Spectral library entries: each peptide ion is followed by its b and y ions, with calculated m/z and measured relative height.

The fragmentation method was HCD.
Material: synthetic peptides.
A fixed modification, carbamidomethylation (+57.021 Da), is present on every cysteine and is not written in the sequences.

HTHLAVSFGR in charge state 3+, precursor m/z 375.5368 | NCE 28
(466.241 : 1000) = y4
(565.309 : 590) = y5
(376.173 : 560) = b3
(245.132 : 450) = b4^2+
(280.651 : 370) = b5^2+
(636.346 : 350) = y6
(379.209 : 210) = y3
(560.294 : 200) = b5
(175.119 : 150) = y1
(489.257 : 150) = b4
(232.140 : 110) = y2
(239.114 : 100) = b2
(188.590 : 70) = b3^2+
(749.430 : 40) = y7
(233.624 : 30) = y4^2+
(330.185 : 20) = b6^2+
(443.748 : 20) = y8^2+
(659.362 : 20) = b6
(373.701 : 10) = b7^2+

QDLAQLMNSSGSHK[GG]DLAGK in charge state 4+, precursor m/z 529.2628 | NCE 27
(657.823 : 1000) = y12^2+
(600.802 : 320) = y11^2+
(723.344 : 320) = y13^2+
(669.357 : 270) = b6
(557.286 : 260) = y10^2+
(556.273 : 240) = b5
(428.214 : 120) = b4
(779.886 : 120) = y14^2+
(204.134 : 80) = y2
(357.177 : 70) = b3
(513.770 : 70) = y9^2+
(275.171 : 50) = y3
(388.255 : 50) = y4
(147.113 : 40) = y1
(503.282 : 40) = y5
(745.420 : 40) = y6
(244.093 : 30) = b2
(800.397 : 30) = b7
(882.479 : 30) = y7
(1026.533 : 30) = y9
(1113.565 : 30) = y10
(441.743 : 20) = y7^2+
(482.565 : 20) = y13^3+
(969.511 : 20) = y8
(485.259 : 10) = y8^2+

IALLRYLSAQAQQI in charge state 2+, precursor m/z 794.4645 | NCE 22
(728.917 : 1000) = b13^2+
(843.545 : 750) = b7
(1129.673 : 650) = b10
(1328.769 : 530) = b12
(1200.710 : 490) = b11
(260.160 : 480) = y2
(1001.614 : 470) = b9
(664.888 : 320) = b12^2+
(459.256 : 270) = y4
(587.315 : 260) = y5
(745.384 : 260) = y7
(930.577 : 260) = b8
(388.219 : 200) = y3
(600.859 : 120) = b11^2+
(658.352 : 120) = y6
(565.340 : 110) = b10^2+
(567.398 : 110) = b5
(298.213 : 70) = b3
(185.128 : 50) = b2
(1021.531 : 50) = y9
(702.404 : 40) = y12^2+
(730.461 : 40) = b6
(858.468 : 40) = y8

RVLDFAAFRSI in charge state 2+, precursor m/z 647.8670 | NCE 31
(484.288 : 1000) = b4
(811.446 : 830) = y7
(538.804 : 370) = b9^2+
(773.430 : 160) = b7
(582.320 : 120) = b10^2+
(219.134 : 110) = y2
(702.393 : 100) = b6
(920.499 : 100) = b8
(1039.557 : 100) = y9
(1138.625 : 100) = y10
(926.473 : 90) = y8
(631.356 : 70) = b5
(369.261 : 60) = b3
(664.378 : 60) = y6
(387.219 : 50) = b7^2+
(593.341 : 40) = y5
(132.102 : 30) = y1

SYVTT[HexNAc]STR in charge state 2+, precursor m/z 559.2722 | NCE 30
(867.442 : 1000) = y6
(251.103 : 967) = b2
(768.373 : 766) = y5
(175.119 : 200) = y1
(350.171 : 167) = b3
(363.199 : 133) = y3
(667.326 : 100) = y4
(276.167 : 67) = y2
(451.219 : 67) = b4

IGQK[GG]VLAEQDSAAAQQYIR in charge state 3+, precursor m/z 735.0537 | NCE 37
(849.458 : 1000) = y7
(778.421 : 830) = y6
(1007.527 : 570) = y9
(707.383 : 450) = y5
(920.495 : 450) = y8
(1122.554 : 400) = y10
(175.119 : 340) = y1
(579.325 : 280) = y4
(640.378 : 280) = b5
(451.266 : 200) = y3
(753.462 : 160) = b6
(541.309 : 150) = b4
(288.203 : 140) = y2
(824.499 : 140) = b7
(1250.612 : 120) = y11
(299.171 : 90) = b3
(953.541 : 80) = b8
(171.113 : 50) = b2
(1379.655 : 40) = y12

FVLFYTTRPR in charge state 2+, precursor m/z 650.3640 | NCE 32
(247.144 : 1000) = b2
(527.296 : 780) = y8^2+
(175.119 : 430) = y1
(940.500 : 430) = y7
(793.432 : 400) = y6
(272.172 : 360) = y2
(360.228 : 350) = b3
(1053.584 : 340) = y8
(470.754 : 250) = y7^2+
(576.830 : 220) = y9^2+
(630.368 : 190) = y5
(1028.556 : 140) = b8
(529.320 : 90) = y4
(507.297 : 60) = b4
(397.219 : 50) = y6^2+
(428.273 : 40) = y3

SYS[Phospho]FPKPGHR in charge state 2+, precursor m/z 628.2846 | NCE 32
(691.400 : 1000) = y6
(466.252 : 550) = y4
(838.468 : 380) = y7
(419.738 : 250) = y7^2+
(175.119 : 190) = y1
(594.347 : 140) = y5
(346.204 : 100) = y6^2+
(251.103 : 90) = b2
(297.677 : 30) = y5^2+